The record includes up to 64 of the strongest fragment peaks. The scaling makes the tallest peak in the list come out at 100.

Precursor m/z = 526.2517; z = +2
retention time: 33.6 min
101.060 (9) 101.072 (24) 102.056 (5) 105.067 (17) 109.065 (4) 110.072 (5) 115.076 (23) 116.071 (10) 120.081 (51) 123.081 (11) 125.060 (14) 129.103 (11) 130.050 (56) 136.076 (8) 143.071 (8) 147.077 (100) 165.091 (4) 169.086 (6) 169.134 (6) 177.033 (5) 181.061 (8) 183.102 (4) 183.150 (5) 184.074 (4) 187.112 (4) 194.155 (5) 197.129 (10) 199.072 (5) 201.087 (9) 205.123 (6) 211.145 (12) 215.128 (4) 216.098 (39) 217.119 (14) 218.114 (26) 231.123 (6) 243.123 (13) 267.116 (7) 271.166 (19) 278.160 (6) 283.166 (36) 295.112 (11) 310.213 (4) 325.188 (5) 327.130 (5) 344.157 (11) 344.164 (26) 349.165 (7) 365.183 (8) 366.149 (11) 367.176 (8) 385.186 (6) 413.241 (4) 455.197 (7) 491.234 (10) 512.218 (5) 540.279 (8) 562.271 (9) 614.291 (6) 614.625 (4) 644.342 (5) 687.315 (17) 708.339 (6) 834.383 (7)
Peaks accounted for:
147.077: y1 +Q
218.114: y2 +A
365.183: y3 +F
512.218: y4 +M[Oxidation]
708.339: y6 +PV
216.098: b2 +SQ
344.157: b3 +Q
540.279: b5 +PV
687.315: b6 +M[Oxidation]
834.383: b7 +F
130.050: y1-17
201.087: y2-17
644.342: y6-64
199.072: b2-17
327.130: b3-17
169.134: internal-PV-28
197.129: internal-PV
267.116: internal-M[Oxidation]F-28
295.112: internal-M[Oxidation]F
325.188: internal-QPV
344.164: internal-PVM[Oxidation]
366.149: internal-M[Oxidation]FA
491.234: internal-PVM[Oxidation]F
562.271: internal-PVM[Oxidation]FA
101.072: imm Q
120.081: imm F
Best hit: SQQPVM[Oxidation]FAQ
Estimated confidence: 99%
Molecular formula: C45H70N12O15S; Calculated mass: 1050.4804 Da; Error: +8.0 ppm; Matched intensity: 59%; Cleavages seen: 6 of 8; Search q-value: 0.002; Protein: Clathrin coat assembly protein AP180 (Snap91, Q61548); Location: 847-855; Taxon: Mus musculus

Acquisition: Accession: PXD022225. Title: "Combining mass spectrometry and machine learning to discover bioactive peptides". Sampled organism(s): Mus musculus. Recorded for this sample: material: brain; strain: C57BL/KS; genotype: Lepr db/+; health: lean control; time: age 15 weeks. Keep in mind that nobody digested this sample with a protease before measuring it. The fragmentation method was HCD.